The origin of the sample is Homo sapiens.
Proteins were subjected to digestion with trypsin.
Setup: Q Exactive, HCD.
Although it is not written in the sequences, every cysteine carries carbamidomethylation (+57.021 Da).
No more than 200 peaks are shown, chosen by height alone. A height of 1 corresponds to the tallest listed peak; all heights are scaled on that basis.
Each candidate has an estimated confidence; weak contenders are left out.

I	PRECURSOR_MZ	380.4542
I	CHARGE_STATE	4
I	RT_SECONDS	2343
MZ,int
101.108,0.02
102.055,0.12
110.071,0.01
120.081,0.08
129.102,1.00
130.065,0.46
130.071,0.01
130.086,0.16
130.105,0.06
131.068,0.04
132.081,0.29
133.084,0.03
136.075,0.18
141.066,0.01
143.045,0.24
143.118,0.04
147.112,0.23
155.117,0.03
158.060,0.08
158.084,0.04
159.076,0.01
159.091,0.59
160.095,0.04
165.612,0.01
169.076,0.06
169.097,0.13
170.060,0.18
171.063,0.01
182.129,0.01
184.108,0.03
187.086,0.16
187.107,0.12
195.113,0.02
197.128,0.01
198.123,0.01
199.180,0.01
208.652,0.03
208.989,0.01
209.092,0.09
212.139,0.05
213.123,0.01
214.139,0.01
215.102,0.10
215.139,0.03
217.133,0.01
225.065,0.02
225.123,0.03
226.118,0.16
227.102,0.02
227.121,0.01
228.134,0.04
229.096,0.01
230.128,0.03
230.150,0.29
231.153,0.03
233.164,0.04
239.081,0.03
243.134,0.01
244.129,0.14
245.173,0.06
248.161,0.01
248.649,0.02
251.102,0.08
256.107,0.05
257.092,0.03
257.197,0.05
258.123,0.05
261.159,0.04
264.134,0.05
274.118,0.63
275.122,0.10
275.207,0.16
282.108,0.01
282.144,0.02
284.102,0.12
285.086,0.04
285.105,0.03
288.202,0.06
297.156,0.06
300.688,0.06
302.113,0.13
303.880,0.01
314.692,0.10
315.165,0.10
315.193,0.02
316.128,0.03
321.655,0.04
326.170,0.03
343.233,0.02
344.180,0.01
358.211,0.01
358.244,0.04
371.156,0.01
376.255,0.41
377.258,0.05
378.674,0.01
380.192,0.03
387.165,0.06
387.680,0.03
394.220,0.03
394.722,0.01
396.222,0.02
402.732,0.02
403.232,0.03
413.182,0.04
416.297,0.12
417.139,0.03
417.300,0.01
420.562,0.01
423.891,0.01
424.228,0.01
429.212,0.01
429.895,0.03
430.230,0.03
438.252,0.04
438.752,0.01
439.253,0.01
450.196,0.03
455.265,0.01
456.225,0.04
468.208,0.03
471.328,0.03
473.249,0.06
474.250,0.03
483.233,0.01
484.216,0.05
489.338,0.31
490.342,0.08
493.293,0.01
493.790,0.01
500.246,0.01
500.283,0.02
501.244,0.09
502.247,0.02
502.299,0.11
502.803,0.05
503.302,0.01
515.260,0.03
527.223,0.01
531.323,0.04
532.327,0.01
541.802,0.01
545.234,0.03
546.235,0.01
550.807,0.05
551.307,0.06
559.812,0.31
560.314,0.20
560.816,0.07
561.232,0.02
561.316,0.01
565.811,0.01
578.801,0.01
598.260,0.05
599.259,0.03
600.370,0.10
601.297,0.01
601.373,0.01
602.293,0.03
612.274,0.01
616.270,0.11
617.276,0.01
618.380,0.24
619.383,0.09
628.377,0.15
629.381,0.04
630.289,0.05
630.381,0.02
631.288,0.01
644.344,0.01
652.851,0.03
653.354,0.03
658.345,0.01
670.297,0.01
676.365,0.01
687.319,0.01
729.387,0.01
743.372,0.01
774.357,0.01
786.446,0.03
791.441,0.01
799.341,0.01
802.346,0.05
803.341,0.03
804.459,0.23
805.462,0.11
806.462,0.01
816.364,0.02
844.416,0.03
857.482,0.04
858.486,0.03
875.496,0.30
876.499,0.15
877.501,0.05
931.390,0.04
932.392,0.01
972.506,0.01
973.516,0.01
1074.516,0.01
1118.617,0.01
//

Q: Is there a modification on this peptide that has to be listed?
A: No, nothing to report.

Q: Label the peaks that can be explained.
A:
101.108,K immonium
102.055,E immonium
129.102,y1-H2O
130.086,y1-NH3
147.112,y1
159.091,W immonium
160.095,W immonium+i
187.107,a2
215.102,b2
245.173,y4²⁺
257.197,y2-H2O
275.207,y2
300.688,y5-H2O²⁺
315.165,internal-DKA
326.170,internal-EIT-H2O
343.233,internal-ITK
344.180,internal-EIT
358.244,y3-H2O
376.255,y3
377.258,y3+i
387.165,internal-AWE
394.220,y6-NH3²⁺
394.722,y6-NH3²⁺+i
402.732,y6²⁺
417.139,internal-DWD
429.212,internal-WEI
438.252,y7²⁺
438.752,y7²⁺+i
439.253,y7²⁺+2i
471.328,y4-H2O
489.338,y4
490.342,y4+i
493.293,y8-H2O²⁺
493.790,y8-NH3²⁺
500.246,internal-AWEI
501.244,internal-WDKA
502.247,internal-WDKA+i
502.299,y8²⁺
502.803,y8²⁺+i
503.302,y8²⁺+2i
515.260,internal-KAWE
545.234,internal-DWDK
546.235,internal-DWDK+i
550.807,y9-H2O²⁺
551.307,y9-H2O²⁺+i
559.812,y9²⁺
560.314,y9²⁺+i
560.816,y9²⁺+2i
561.316,y9²⁺+3i
600.370,y5-H2O
601.373,y5-H2O+i
618.380,y5
619.383,y5+i
644.344,y10-NH3²⁺
652.851,y10²⁺
653.354,y10²⁺+i
786.446,y6-H2O
804.459,y6
805.462,y6+i
806.462,y6+2i
857.482,y7-H2O
858.486,y7-H2O+i
875.496,y7
876.499,y7+i
877.501,y7+2i
1118.617,y9

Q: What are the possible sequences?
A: VDWDKAWEITKK
Conf.: 99%
Further peaks fit a co-eluting peptide: LFPPSADYPDLRK (4+, m/z 380.45): b2 261.159, b3 358.211, y3 416.297, b4 455.265, y4 531.323, y5 628.377, y6 791.441